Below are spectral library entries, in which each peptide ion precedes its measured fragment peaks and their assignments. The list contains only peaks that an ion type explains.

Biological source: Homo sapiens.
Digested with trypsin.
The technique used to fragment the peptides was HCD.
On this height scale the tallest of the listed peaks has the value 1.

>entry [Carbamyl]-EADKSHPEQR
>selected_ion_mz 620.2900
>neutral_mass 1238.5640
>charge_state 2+
529.273;1.000 = y4
753.364;0.655 = y6
666.332;0.454 = y5
441.233;0.248 = y7++
611.775;0.246 = precursor-NH3++
175.119;0.241 = y1
173.056;0.231 = b1
303.178;0.231 = y2
534.266;0.204 = y9++
881.460;0.158 = y7
996.488;0.139 = y8
244.129;0.118 = internal DK
512.248;0.105 = y4-NH3
611.280;0.104 = precursor-H2O++
498.747;0.095 = y8++
225.098;0.084 = internal SH
377.187;0.073 = y6++
145.061;0.072 = a1
333.670;0.070 = y5++
556.235;0.069 = b5-H2O
1067.521;0.063 = y9
432.222;0.059 = y3
187.072;0.059 = internal AD
244.094;0.058 = b2
353.194;0.054 = internal KSH
735.350;0.050 = y6-H2O
Probability: 99%